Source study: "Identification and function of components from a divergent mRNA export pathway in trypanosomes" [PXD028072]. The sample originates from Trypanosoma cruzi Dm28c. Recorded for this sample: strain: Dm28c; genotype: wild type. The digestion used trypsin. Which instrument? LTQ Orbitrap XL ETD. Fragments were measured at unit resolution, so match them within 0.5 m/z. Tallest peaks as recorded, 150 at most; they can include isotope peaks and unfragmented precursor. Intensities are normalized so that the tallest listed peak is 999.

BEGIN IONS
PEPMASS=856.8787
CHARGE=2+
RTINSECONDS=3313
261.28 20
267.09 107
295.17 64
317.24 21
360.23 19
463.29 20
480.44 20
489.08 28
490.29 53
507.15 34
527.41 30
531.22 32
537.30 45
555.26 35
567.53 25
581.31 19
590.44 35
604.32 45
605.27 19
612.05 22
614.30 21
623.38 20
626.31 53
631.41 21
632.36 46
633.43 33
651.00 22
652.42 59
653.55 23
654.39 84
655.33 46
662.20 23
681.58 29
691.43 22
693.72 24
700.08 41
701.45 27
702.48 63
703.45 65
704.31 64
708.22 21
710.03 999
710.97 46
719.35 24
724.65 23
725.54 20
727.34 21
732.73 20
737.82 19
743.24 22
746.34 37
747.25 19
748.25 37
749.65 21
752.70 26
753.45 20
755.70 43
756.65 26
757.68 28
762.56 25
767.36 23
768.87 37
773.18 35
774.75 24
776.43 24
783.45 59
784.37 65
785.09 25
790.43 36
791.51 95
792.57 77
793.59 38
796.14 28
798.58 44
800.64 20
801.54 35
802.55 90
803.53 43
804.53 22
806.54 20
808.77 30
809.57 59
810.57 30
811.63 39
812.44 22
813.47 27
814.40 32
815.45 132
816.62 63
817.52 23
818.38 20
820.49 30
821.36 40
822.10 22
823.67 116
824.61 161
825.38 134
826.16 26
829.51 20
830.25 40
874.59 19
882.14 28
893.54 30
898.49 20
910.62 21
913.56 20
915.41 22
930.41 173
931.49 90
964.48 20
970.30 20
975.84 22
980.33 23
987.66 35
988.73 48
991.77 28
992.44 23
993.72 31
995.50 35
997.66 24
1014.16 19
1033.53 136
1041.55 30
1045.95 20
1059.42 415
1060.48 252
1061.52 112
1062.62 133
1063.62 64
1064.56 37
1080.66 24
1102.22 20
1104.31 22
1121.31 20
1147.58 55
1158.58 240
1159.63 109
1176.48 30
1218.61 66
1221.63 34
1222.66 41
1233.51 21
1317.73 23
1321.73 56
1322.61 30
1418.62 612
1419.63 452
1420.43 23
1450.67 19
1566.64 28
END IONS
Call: M(ox)FPYVEDYDGYAVK, probability 0.99
Mods: oxidation on M1
Elemental formula: C80H109N15O25S
Calculated mass: 1711.7440 Da
Mass error: -0.7 ppm
Cleavages seen: 11 of 13
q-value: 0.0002
Explained peaks: 317.24 y3, 480.44 y4, 652.42 y6, 815.45 y7, 930.41 y8, 1059.42 y9, 1158.58 y10, 1321.73 y11, 1418.62 y12, 710.03 y12++, 295.17 b2, 555.26 b4, 654.39 b5, 898.49 b7, 1176.48 b9, 1233.51 b10, 1566.64 b13, 1041.55 y9-H2O, 267.09 a2, 626.31 a5, 1033.53 a8, 653.55 y6 isotope, 655.33 b5 isotope, 816.62 y7 isotope, 931.49 y8 isotope, 1060.48 y9 isotope, 1159.63 y10 isotope, 1322.61 y11 isotope, 1419.63 y12 isotope